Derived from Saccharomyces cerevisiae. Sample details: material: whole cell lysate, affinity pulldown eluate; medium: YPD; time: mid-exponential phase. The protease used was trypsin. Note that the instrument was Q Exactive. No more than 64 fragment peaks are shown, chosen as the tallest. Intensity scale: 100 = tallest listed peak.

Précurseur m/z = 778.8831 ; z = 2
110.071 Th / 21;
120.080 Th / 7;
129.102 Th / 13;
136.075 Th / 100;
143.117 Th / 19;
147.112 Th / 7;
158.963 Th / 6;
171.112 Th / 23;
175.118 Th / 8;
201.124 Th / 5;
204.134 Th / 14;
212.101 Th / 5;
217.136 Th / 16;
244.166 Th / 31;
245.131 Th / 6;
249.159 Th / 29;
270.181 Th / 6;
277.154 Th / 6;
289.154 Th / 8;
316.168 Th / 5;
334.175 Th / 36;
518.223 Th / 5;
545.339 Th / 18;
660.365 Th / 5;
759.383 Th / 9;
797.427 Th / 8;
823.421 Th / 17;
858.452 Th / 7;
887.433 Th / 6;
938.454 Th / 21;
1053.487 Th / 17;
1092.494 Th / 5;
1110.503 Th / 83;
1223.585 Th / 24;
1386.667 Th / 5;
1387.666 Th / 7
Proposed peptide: AVYLGDDYDGSLLR, 99%
Molecular formula: C69H105N17O24
Calculated monoisotopic mass: 1555.7518 Da
Precursor error: -0.1 ppm
Share of listed intensity explained: 69%
Bond coverage: 9 of 13
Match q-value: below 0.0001
Protein: ER degradation-enhancing alpha-mannosidase-like protein 1 (MNL1, P38888)
Location: 155-168
Organism: Saccharomyces cerevisiae
Precursor neutral mass: 1555.752 Da
Interpreted peaks: 175.118 = y1, 545.339 = y5, 660.365 = y6, 823.421 = y7, 938.454 = y8, 1053.487 = y9, 1110.503 = y10, 1223.585 = y11, 171.112 = b2, 334.175 = b3, 1092.494 = y10-H2O, 316.168 = b3-H2O, 143.117 = a2, 201.124 = int SL, 249.159 = int YL-CO, 277.154 = int YL, 136.075 = immonium Y